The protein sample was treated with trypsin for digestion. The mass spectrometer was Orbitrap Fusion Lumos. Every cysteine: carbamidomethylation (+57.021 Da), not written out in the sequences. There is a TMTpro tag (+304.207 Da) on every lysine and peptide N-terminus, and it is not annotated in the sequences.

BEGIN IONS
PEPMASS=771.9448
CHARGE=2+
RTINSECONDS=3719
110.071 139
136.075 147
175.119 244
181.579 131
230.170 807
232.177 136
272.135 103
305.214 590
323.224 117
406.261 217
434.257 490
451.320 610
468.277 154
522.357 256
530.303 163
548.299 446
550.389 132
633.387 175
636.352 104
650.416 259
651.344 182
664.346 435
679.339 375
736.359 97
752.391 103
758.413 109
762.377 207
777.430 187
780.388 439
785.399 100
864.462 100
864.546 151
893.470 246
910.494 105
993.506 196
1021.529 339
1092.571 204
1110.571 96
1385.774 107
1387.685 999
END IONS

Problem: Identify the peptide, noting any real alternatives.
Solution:
* ENMTLQAK (0.99)

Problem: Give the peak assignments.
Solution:
305.214 → intact tag
406.261 → a(1)
434.257 → b(1)
451.320 → y(1)
522.357 → y(2)
548.299 → b(2)
633.387 → y(3)-NH3
650.416 → y(3)
651.344 → a(3)
679.339 → b(3)
752.391 → a(4)
762.377 → b(4)-H2O
780.388 → b(4)
864.546 → y(5)
893.470 → b(5)
1021.529 → b(6)
1092.571 → b(7)

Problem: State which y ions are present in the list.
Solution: y1, y2, y3 and y5.

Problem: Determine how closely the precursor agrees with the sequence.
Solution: Expected m/z 771.9439; deviation +1.2 ppm.